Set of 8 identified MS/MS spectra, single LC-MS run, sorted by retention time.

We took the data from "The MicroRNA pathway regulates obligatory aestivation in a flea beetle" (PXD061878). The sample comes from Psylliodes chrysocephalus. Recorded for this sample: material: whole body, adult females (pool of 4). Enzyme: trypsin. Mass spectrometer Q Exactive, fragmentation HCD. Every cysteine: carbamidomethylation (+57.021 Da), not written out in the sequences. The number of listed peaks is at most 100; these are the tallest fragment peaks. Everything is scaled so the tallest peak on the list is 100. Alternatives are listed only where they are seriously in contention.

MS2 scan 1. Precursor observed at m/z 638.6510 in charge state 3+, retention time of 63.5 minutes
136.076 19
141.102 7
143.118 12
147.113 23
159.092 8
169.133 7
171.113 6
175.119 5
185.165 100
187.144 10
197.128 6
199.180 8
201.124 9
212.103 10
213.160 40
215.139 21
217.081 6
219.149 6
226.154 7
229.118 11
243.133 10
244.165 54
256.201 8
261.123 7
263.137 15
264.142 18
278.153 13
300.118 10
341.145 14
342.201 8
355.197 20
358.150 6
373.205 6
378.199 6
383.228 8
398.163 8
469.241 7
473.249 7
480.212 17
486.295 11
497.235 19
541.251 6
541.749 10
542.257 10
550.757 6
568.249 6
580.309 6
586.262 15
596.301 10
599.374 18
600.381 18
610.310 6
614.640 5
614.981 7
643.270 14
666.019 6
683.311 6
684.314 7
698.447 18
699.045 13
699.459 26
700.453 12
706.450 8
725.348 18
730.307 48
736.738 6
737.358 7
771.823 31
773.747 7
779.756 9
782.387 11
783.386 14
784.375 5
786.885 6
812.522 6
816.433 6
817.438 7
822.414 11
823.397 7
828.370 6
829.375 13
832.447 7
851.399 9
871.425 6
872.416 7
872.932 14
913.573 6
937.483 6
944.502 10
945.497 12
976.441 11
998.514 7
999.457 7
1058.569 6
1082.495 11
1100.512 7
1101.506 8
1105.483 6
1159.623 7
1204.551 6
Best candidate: LVPNEGVVEFVSYSDMK with an M+1 precursor - 0.99
Theoretical neutral mass: 1911.9288 Da
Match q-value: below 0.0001
Taxon: Psylliodes chrysocephalus
Order not shown by the fragments: L1-V2, P3-G6, S14-D15
Interpreted peaks: 185.165 a2+, 730.307 y6+, 213.160 b2+, 147.113 y1+, 136.076 Y immonium, 497.235 internal FVSY, 480.212 y4+, 643.270 y5+, 341.145 internal PNE, 829.375 y7+, 278.153 y2+, 976.441 y8+, 596.301 internal PNEGVV, 261.123 y2-NH3+, 1105.483 y9+, 610.310 b6+, 1204.551 y10+

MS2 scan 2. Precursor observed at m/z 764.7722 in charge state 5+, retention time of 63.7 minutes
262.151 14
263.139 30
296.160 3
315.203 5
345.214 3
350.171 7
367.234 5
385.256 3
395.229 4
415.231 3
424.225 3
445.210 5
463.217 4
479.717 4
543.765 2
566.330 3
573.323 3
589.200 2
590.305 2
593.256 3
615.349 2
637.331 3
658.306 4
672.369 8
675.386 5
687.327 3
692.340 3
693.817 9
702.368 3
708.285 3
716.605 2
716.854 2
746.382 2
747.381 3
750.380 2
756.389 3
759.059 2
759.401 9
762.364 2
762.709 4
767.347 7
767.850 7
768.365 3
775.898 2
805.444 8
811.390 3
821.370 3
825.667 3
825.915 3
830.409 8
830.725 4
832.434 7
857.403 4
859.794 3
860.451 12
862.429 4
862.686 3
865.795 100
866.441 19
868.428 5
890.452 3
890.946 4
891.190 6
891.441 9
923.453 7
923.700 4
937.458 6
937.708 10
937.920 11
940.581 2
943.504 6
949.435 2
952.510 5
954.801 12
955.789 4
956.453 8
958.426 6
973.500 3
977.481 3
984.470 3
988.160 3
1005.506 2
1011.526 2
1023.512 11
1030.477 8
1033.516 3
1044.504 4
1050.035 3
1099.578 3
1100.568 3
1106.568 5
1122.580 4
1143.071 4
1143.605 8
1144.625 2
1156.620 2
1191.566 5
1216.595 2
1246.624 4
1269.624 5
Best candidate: AGEDFSIHVPYIGFPKPTAAWFANDKHLDESDSR with an M+2 precursor - 0.90
Theoretical neutral mass: 3816.8172 Da
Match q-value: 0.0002
Taxon: Psylliodes chrysocephalus
Order not shown by the fragments: A1-I7, H8-V9, P10-I12, P15-K16, P17-A20, N24-D25, E30-D32, S33-R34
Interpreted peaks: 262.151 y2+, 954.801 y25+++, 693.817 y12++, 830.409 y22+++, 956.453 b9+, 1030.477 y18++, 767.850 y13++ iso1, 767.347 y13++, 958.426 y8+, 658.306 y11++, 1143.071 b21++, 479.717 y8++, 821.370 y7+, 1050.035 b20++, 708.285 y6+, 593.256 y5+, 811.390 y21+++, 687.327 y18+++, 1033.516 y27+++, 1216.595 b22++, 543.765 y9++, 762.364 y20+++, 1005.506 b19-H2O++

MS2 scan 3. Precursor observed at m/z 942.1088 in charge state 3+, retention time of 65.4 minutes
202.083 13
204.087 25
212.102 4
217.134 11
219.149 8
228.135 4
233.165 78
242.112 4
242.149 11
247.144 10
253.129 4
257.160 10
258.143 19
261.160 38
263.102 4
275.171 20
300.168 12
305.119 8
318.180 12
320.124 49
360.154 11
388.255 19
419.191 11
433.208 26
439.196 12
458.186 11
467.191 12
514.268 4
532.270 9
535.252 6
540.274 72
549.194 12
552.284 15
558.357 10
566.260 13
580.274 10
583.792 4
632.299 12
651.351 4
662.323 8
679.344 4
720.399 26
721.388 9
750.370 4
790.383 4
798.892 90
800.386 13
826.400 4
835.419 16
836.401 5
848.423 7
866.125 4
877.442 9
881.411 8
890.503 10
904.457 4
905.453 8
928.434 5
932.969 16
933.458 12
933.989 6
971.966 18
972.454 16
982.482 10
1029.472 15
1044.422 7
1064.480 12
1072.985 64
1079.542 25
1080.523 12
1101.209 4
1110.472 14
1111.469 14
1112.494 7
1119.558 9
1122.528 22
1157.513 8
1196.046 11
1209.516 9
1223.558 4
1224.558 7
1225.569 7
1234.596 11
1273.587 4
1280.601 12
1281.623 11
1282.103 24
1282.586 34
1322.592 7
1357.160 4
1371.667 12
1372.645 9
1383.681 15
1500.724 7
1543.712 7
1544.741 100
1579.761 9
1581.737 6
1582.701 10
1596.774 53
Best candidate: LFGDFVSDSCVPGAHDNDFNAGLIQK with an M+1 precursor - 0.99
Theoretical neutral mass: 2822.2970 Da
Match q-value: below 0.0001
Taxon: Psylliodes chrysocephalus
Order not shown by the fragments: L1-F2, G13-A14, N17-D18, F19-A21, G22-L23, Q25-K26
Interpreted peaks: 798.892 y15++, 233.165 a2+, 1072.985 y20++, 1596.774 y15+, 320.124 internal FGD, 261.160 b2+, 433.208 b4+, 1122.528 y21++, 275.171 y2+, 388.255 y3+, 258.143 y2-NH3+, 971.966 y18++, 552.284 a5+, 1029.472 y19++, 1111.469 b10-H2O+ iso1, 1110.472 b10-H2O+, 1064.480 y20-NH3++, 300.168 b3-H2O+, 1371.667 y12+, 467.191 internal FGDF, 318.180 b3+, 1234.596 y11+, 242.149 internal IQ, 1196.046 y22++, 419.191 internal GDFV, 257.160 y2-H2O+, 890.503 y8+, 247.144 internal FV, 580.274 b5+, 558.357 y5+, 1119.558 y10+, 1579.761 y15-NH3+, 1209.516 b11-H2O+, 219.149 internal FV-CO, 881.411 b8+, 848.423 y16++, 928.434 y17++, 263.102 internal DF, 1273.587 y24-NH3++, 790.383 y15-NH3++, 651.351 a6+, 679.344 b6+, 750.370 y14++

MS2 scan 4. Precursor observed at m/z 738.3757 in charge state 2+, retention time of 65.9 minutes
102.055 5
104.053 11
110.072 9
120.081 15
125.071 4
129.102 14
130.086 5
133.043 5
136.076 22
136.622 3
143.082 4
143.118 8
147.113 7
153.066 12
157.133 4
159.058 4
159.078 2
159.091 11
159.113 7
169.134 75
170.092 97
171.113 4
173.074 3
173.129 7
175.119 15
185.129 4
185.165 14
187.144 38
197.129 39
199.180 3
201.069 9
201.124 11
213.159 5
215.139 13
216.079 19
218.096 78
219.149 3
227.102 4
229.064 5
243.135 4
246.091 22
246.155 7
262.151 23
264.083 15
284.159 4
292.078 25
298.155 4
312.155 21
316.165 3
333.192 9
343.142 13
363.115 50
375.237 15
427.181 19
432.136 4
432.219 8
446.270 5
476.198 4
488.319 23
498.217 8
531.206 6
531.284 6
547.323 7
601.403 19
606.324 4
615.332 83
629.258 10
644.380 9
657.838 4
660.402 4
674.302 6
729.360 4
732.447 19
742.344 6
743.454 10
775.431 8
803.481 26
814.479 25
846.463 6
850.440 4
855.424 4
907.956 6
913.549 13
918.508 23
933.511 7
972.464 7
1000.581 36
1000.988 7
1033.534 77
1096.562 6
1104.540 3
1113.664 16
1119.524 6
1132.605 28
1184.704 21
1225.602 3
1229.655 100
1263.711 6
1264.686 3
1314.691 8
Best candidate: NMPVDDAMILISR with an M+1 precursor - 0.99
Theoretical neutral mass: 1473.7320 Da
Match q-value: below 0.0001
Taxon: Psylliodes chrysocephalus
Order not shown by the fragments: N1-M2
Interpreted peaks: 1229.655 y11+, 615.332 y11++, 218.096 a2+, 1033.534 y9+, 1132.605 y10+, 803.481 y7+, 918.508 y8+, 488.319 y4+, 262.151 y2+, 246.091 b2+, 312.155 internal PVD, 732.447 y6+, 427.181 internal PVDD, 601.403 y5+, 375.237 y3+, 175.119 y1+, 343.142 b3+, 104.053 M immonium, 629.258 internal PVDDAM, 498.217 internal PVDDA, 229.064 b2-NH3+, 606.324 y11-H2O++, 729.360 prec-NH3++

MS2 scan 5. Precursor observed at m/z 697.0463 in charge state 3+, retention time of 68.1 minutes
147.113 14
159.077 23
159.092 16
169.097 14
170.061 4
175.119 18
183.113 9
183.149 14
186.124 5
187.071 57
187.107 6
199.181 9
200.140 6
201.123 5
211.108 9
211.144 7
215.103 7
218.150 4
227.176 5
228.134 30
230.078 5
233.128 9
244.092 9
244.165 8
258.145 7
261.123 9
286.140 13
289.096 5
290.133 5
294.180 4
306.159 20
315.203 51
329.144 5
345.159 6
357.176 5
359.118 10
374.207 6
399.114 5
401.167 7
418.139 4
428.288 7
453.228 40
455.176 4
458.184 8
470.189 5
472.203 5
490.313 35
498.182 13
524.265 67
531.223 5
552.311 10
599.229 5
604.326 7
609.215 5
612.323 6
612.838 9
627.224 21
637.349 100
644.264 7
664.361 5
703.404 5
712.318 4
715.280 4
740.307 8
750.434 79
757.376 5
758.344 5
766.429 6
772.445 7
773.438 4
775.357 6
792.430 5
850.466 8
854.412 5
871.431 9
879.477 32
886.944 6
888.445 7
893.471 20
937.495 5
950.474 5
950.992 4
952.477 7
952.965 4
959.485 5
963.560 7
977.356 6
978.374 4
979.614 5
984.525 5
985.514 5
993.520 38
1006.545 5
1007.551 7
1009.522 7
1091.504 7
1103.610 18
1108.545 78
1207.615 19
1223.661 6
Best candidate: IICQELNLPITQEQFIK with an M+2 precursor - 0.90
Theoretical neutral mass: 2086.1133 Da
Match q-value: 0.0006
Taxon: Psylliodes chrysocephalus
Order not shown by the fragments: C3-L6, E13-I16
Interpreted peaks: 893.471 y7+, 1103.610 y9+, 147.113 y1+, 552.311 y9++, 871.431 b7+, 199.181 a2+, 1007.551 y8+ iso1, 227.176 b2+, 792.430 y6+, 664.361 y5+, 757.376 b6+, 1006.545 y8+, 854.412 b7-NH3+, 984.525 b8+

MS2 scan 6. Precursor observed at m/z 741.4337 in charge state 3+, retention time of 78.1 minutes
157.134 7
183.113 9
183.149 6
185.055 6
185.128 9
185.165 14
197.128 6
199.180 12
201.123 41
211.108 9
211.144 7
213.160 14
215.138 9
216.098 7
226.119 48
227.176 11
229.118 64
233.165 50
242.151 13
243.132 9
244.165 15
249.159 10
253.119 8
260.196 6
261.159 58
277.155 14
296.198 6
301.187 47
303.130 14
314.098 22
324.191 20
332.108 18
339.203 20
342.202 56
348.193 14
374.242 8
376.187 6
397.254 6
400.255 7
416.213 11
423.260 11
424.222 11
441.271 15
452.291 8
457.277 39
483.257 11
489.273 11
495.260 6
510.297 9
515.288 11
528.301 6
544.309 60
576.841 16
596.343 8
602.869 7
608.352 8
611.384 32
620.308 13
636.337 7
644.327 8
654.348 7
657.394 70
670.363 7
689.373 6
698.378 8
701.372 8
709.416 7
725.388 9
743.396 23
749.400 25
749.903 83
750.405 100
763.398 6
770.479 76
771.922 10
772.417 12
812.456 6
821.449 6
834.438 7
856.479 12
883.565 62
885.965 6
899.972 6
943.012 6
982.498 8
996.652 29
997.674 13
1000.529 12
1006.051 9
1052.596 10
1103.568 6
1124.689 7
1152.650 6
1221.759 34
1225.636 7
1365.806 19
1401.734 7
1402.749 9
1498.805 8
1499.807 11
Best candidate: EVIVSSGAIGSPQLLLLSGVGPK with an M+1 precursor - 0.99
Theoretical neutral mass: 2220.2729 Da
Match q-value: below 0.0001
Taxon: Psylliodes chrysocephalus
Order not shown by the fragments: E1-V2, S6-A8, G10-S11, P12-Q13, P22-K23
Interpreted peaks: 770.479 y8+, 657.394 y7+, 229.118 b2+, 883.565 y9+, 544.309 y6+, 342.202 b3+, 226.119 internal PQ, 301.187 y3+, 201.123 a2+, 457.277 y5+, 1221.759 y12+, 611.384 y12++, 996.652 y10+, 743.396 b8+, 339.203 internal PQL, 324.191 b3-H2O+, 1365.806 y14+, 244.165 y2+, 441.271 b4+, 303.130 internal SSGA, 185.165 internal VI-CO, 213.160 internal VI, 242.151 internal QL, 199.180 internal LL-CO, 856.479 b9+, 1000.529 b11+, 227.176 internal LL, 423.260 b4-H2O+, 185.128 internal AI, 725.388 b8-H2O+, 211.108 b2-H2O+, 510.297 b5-H2O+, 602.869 y12-NH3++, 400.255 y4+, 216.098 internal SGA, 654.348 b7-H2O+, 1225.636 b13+, 157.134 internal AI-CO, 528.301 b5+

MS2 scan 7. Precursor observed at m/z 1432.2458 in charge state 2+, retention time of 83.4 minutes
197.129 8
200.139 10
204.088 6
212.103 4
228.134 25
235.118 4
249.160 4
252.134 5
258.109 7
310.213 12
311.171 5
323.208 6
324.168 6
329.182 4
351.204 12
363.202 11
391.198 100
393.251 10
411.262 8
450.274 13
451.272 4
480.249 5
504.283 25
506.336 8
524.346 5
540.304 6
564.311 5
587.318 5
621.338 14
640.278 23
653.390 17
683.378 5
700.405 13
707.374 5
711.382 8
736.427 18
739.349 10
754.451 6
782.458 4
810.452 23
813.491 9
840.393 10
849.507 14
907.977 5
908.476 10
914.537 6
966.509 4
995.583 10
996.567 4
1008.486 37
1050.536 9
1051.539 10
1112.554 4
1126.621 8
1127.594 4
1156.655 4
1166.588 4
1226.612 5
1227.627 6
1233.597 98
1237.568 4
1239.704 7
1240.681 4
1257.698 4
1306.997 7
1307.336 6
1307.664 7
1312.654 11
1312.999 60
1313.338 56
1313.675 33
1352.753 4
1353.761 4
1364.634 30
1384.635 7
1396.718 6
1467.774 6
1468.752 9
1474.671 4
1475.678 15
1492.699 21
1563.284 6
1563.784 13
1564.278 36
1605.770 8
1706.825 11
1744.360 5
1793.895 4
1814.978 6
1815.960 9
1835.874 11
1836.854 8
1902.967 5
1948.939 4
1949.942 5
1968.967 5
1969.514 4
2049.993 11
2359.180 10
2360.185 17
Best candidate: NLYIPVITLETIQMPQPATVCTTMK with an M+1 precursor - 0.99
Theoretical neutral mass: 2861.4741 Da
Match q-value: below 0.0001
Taxon: Psylliodes chrysocephalus
Order not shown by the fragments: N1-L2, P5-V6, P15-Q16, P17-A18, T22-K25
Interpreted peaks: 391.198 b3+, 1233.597 y11+, 1008.486 y9+, 1364.634 y12+, 504.283 b4+, 228.134 b2+, 640.278 y5+, 1492.699 y13+, 653.390 internal PVITLE, 2360.185 y21+ iso1, 1475.678 y13-NH3+, 700.405 b6+, 310.213 internal IPV, 363.202 a3+, 1706.825 y15+, 2049.993 y18+, 1835.874 y16+, 2359.180 y21+, 840.393 y7+, 200.139 a2+, 739.349 y6+, 813.491 b7+, 197.129 internal PV, 411.262 internal PVIT, 1605.770 y14+, 1239.704 b11-H2O+, 914.537 b8+, 1227.627 y22-H2O++, 524.346 internal PVITL, 1949.942 y17+ iso1, 683.378 b6-NH3+, 480.249 y4+, 1353.761 b12-NH3+, 1240.681 b11-NH3+, 1156.655 b10+, 1257.698 b11+, 1474.671 y13-H2O+, 1948.939 y17+

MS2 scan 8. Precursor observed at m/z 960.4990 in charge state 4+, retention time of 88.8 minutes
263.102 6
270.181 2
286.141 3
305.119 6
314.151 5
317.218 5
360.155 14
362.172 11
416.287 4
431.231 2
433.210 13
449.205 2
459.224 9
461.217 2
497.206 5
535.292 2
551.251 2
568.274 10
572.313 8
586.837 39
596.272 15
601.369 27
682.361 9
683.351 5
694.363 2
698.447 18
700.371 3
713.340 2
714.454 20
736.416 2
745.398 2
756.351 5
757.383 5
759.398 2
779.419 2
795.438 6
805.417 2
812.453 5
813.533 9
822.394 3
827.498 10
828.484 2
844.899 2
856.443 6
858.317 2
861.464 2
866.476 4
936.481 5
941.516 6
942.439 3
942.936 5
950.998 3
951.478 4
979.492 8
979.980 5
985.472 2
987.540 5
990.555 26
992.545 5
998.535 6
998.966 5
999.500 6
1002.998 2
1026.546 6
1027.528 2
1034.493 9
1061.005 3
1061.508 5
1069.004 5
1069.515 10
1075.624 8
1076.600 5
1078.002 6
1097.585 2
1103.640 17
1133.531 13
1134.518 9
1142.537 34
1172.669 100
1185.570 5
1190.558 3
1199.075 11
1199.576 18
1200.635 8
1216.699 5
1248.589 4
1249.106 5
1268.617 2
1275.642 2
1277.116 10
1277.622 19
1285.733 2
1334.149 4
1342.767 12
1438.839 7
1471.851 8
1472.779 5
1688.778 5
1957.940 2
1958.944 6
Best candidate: FDVAYPYGDKHEIFNSLASEIVGIPDFVLGQVGIK with an M+1 precursor - 0.99
Theoretical neutral mass: 3836.9665 Da
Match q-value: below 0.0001
Taxon: Psylliodes chrysocephalus
Order not shown by the fragments: F1-D2, P6-S16, D26-F27, G30-Q31, G33-K35
Interpreted peaks: 1172.669 y11+, 586.837 y11++, 1142.537 b20++, 601.369 y6+, 714.454 y7+, 1277.622 b23++ iso1, 1199.576 b21++ iso1, 596.272 b5+, 360.155 internal PDF, 433.210 b4+, 1133.531 b20-H2O++, 1342.767 y13+, 1199.075 b21++, 362.172 b3+, 1069.515 b19-NH3++, 1277.116 b23++, 568.274 a5+, 459.224 internal PDFV, 1034.493 b18++, 813.533 y8+, 1075.624 y10+, 1078.002 b19++, 263.102 b2+, 1069.004 b19-H2O++, 317.218 y3+, 998.966 b17++, 942.936 b16++ iso1, 1248.589 b22++, 416.287 y4+, 942.439 b16++, 1190.558 b21-NH3++, 286.141 internal DVA, 449.205 internal DVAY, 1285.733 y12+, 1268.617 b23-NH3++, 270.181 internal IVG, 431.231 internal VAYP